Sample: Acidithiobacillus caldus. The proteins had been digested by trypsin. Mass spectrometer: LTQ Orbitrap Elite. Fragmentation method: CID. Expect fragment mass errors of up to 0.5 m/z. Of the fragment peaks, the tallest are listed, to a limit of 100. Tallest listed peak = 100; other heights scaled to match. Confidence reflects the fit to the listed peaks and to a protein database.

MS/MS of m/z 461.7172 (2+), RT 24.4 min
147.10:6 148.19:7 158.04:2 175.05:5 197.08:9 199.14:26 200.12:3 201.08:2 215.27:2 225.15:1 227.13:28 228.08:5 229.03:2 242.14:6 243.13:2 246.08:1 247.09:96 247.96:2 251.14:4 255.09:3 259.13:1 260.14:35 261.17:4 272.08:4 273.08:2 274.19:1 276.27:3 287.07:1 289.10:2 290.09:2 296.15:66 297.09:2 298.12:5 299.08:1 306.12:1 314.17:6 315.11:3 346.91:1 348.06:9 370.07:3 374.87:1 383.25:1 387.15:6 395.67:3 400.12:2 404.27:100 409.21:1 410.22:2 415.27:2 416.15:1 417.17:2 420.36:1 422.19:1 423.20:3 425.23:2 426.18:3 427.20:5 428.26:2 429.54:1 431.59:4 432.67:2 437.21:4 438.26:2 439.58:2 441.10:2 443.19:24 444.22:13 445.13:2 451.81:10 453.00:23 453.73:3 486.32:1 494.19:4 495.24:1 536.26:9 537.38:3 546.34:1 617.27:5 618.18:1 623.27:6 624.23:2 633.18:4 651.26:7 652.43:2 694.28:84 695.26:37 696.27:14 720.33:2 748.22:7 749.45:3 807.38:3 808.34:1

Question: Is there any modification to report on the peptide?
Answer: No reportable modification.

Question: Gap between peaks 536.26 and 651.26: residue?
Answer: They sit 115.00 apart, and that matches aspartate (D) (residue mass 115.03).

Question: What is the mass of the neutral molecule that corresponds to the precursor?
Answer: Taking the proton mass 1.00728 off the m/z and then multiplying by 2 gives 921.420 Da.

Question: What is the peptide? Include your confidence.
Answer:
- DRDVMMR: confident

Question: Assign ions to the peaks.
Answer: {"y(1) +R": 175.05, "y(3) +MM": 437.21, "y(4) +V": 536.26, "y(5) +D": 651.26, "y(6) +R": 807.38, "y(6)(2+)": 404.27, "b(2) +DR": 272.08, "b(3) +D": 387.15, "b(5) +VM": 617.27, "b(6) +M": 748.22, "y(1)-NH3": 158.04, "y(5)-H2O": 633.18, "b(2)-NH3": 255.09, "b(3)-NH3": 370.07, "a(6)": 720.33, "p-H2O(2+)": 453.00, "y(3) isotope": 438.26, "y(4) isotope": 537.38, "b(5) isotope": 618.18, "y(5) isotope": 652.43, "y(6) isotope": 808.34}

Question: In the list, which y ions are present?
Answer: y1, y3, y4, y5 and y6.

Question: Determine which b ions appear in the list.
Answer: b2, b3, b5 and b6.